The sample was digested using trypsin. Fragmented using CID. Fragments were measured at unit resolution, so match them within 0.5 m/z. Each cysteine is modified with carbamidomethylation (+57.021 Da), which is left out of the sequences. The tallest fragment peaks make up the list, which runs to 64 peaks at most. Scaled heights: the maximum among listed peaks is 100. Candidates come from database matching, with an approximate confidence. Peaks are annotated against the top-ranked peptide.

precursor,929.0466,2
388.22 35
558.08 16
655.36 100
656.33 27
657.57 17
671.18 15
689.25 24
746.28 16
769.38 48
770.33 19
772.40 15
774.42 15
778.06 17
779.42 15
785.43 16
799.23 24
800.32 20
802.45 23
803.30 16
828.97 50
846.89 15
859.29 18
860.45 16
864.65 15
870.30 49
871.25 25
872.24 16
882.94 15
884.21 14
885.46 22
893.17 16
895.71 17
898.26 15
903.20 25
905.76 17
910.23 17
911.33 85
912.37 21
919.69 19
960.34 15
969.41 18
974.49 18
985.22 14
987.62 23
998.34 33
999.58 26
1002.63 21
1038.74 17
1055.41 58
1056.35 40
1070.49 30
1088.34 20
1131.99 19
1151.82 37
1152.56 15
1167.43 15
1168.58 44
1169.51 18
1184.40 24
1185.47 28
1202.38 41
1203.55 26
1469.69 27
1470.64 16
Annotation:
y3 +LQK: 388.22
y5 +GI: 558.08
y6 +P: 655.36
y7 +N: 769.38
y8 +T: 870.30
y10 +GA: 998.34
y11 +G: 1055.41
y12 +I: 1168.58
b6: 689.25
b7 +I: 802.45
b8 +G: 859.29
b10 +GA: 987.62
b11 +T: 1088.34
b12 +N: 1202.38
b15 +PGI: 1469.69
b6-18: 671.18
b10-18: 969.41
b11-18: 1070.49
b12-17: 1185.47
a7: 774.42
y6 isotope: 656.33
y7 isotope: 770.33
y8 isotope: 871.25
y11 isotope: 1056.35
y12 isotope: 1169.51
b12 isotope: 1203.55
b15 isotope: 1470.64
Putative peptide: VLLLSYIGGATNPGILQK
Confidence: 90%
Modified residues: none; Calculated mass: 1856.0771 Da; Precursor error: +0.8 ppm; Matched intensity: 52%; Neutral mass: 1856.079 Da; Order taken from the database: V1-Y6, G9-A10, G14-I15, L16-K18